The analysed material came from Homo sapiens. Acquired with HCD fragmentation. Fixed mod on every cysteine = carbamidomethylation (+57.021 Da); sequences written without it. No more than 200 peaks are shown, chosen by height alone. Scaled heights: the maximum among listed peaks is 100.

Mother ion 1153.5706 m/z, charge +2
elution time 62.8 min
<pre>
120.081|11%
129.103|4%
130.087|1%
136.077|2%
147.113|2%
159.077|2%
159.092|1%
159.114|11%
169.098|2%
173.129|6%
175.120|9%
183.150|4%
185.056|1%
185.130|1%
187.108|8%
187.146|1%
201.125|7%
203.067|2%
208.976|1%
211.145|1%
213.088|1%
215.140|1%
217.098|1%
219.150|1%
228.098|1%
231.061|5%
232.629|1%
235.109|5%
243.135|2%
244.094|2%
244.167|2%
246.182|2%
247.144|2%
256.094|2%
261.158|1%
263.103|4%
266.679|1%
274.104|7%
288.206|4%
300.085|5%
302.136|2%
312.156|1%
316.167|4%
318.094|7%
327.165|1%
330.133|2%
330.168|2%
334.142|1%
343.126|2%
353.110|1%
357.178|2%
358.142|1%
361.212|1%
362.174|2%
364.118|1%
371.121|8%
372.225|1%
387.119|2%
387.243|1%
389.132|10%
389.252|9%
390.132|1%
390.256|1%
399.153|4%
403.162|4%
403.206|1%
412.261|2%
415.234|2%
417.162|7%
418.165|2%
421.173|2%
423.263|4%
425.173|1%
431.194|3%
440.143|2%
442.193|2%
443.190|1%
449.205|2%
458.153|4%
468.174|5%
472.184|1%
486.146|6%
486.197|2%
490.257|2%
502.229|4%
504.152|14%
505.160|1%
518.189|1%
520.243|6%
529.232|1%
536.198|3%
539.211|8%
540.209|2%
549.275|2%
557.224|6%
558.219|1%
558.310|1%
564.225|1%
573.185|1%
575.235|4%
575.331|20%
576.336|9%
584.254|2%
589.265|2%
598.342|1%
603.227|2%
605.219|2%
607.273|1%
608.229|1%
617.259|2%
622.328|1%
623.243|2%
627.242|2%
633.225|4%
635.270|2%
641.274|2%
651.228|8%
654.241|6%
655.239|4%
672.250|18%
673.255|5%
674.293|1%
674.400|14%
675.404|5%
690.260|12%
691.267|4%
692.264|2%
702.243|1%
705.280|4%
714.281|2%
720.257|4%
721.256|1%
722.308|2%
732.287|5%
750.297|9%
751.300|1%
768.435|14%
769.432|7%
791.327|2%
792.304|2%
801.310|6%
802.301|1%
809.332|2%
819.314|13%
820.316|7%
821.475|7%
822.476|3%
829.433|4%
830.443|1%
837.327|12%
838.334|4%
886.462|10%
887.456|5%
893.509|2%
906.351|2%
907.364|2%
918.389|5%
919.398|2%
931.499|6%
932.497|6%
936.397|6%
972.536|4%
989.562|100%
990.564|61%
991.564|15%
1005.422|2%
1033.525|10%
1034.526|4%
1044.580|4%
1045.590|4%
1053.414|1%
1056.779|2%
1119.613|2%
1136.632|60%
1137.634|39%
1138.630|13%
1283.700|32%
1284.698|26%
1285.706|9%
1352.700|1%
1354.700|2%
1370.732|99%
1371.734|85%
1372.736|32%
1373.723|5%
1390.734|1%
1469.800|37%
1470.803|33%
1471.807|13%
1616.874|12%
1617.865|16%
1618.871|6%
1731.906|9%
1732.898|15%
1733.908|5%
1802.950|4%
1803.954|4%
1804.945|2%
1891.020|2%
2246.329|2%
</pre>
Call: SVDDSADFVSFFPAFVWTLR
Match probability: 99%
Other contenders: none
Formula: C110H152N24O31
Theoretical neutral mass: 2305.1055 Da
Bonds covered: 17 of 19
Protein match: Guanylate-binding protein 2 (GBP2, P32456)
Position in protein: 162-181
Precursor neutral mass: 2305.127 Da
Stretches of unproven order: S1-V2, P13-A14
Fragment assignments: 175.120: y1, 288.206: y2, 389.252: y3, 575.331: y4, 674.400: y5, 821.475: y6, 989.562: y8, 1136.632: y9, 1283.700: y10, 1370.732: y11, 1469.800: y12, 1616.874: y13, 1731.906: y14, 1802.950: y15, 187.108: b2, 302.136: b3, 417.162: b4, 575.235: b6, 690.260: b7, 837.327: b8, 936.397: b9, 372.225: y3-NH3, 558.310: y4-NH3, 972.536: y8-NH3, 1119.613: y9-NH3, 169.098: b2-H2O, 399.153: b4-H2O, 557.224: b6-H2O, 672.250: b7-H2O, 819.314: b8-H2O, 918.389: b9-H2O, 1005.422: b10-H2O, 159.114: a2, 809.332: a8, 159.077: int(SA), 185.056: int(DS-H2O), 187.146: int(TL-CO), 203.067: int(DS), 215.140: int(TL), 217.098: int(SF-H2O), 219.150: int(FV-CO), 231.061: int(DD), 235.109: int(SF), 247.144: int(FV), 256.094: int(DSA-H2O), 263.103: int(DF), 274.104: int(DSA), 300.085: int(DDS-H2O), 316.167: int(FPA), 318.094: int(DDS), 330.133: int(VDD), 334.142: int(ADF), 362.174: int(DFV), 389.132: int(DDSA), 415.234: int(PAFV), 421.173: int(SADF), 449.205: int(DFVS), 120.081: imm. F, 159.092: imm. W, 390.132: int(DDSA) iso1, 390.256: y3 iso1, 418.165: b4 iso1, 576.336: y4 iso1, 673.255: b7-H2O iso1, 675.404: y5 iso1, 691.267: b7 iso1, 692.264: b7 iso2, 820.316: b8-H2O iso1, 822.476: y6 iso1, 838.334: b8 iso1, 919.398: b9-H2O iso1, 990.564: y8 iso1, 991.564: y8 iso2, 1137.634: y9 iso1, 1138.630: y9 iso2, 1284.698: y10 iso1, 1285.706: y10 iso2, 1371.734: y11 iso1, 1372.736: y11 iso2, 1470.803: y12 iso1, 1471.807: y12 iso2, 1617.865: y13 iso1, 1618.871: y13 iso2, 1732.898: y14 iso1, 1733.908: y14 iso2, 1803.954: y15 iso1, 1804.945: y15 iso2